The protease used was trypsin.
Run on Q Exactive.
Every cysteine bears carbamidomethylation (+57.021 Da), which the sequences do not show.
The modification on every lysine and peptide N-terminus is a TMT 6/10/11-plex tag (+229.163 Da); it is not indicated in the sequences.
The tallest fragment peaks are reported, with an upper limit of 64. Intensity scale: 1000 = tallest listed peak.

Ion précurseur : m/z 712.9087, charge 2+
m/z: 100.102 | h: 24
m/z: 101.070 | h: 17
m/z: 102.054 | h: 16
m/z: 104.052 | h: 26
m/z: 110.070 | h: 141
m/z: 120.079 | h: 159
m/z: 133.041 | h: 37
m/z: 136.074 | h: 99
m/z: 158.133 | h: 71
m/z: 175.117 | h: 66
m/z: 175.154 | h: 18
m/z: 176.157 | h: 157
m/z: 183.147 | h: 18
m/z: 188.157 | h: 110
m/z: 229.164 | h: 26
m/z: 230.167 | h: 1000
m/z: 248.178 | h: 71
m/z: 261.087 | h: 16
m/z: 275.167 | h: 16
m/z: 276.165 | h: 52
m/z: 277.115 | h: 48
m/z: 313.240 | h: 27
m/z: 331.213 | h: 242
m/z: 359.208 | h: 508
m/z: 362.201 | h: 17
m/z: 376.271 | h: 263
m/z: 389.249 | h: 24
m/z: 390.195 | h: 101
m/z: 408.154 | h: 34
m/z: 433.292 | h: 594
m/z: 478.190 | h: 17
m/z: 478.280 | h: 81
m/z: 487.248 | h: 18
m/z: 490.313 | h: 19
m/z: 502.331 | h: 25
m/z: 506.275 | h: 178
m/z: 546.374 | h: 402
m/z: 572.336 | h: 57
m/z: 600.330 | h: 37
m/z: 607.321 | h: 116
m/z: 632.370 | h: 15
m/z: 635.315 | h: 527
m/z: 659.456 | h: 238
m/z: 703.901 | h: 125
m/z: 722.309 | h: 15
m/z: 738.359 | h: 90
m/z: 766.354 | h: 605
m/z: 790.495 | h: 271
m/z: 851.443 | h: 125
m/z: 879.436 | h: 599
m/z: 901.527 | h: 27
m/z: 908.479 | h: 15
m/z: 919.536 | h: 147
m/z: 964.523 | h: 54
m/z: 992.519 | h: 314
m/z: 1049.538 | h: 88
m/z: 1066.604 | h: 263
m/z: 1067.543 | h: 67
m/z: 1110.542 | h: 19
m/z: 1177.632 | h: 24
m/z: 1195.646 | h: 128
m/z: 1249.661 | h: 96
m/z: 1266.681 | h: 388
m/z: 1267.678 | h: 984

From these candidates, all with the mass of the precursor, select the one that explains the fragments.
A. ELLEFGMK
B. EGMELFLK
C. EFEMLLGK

Option: C; peptide: EFEMLLGK.

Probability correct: 0.85
Close rivals: EFEMILGK, 0.15
Peak identities under the best match: 230.167 cleaved tag; 766.354 b4; 879.436 b5; 433.292 y2; 635.315 b3; 359.208 b1; 546.374 y3; 992.519 b6; 790.495 y5; 376.271 y1; 1066.604 y7; 331.213 a1; 659.456 y4; 506.275 b2; 120.079 F immonium; 919.536 y6; 703.901 parent-H2O(2+); 851.443 a5; 607.321 a3; 738.359 a4; 1049.538 b7; 478.280 a2; 964.523 a6; 277.115 int FE; 408.154 int FEM; 901.527 y6-H2O; 104.052 M immonium; 487.248 int EMLL; 261.087 int EM; 102.054 E immonium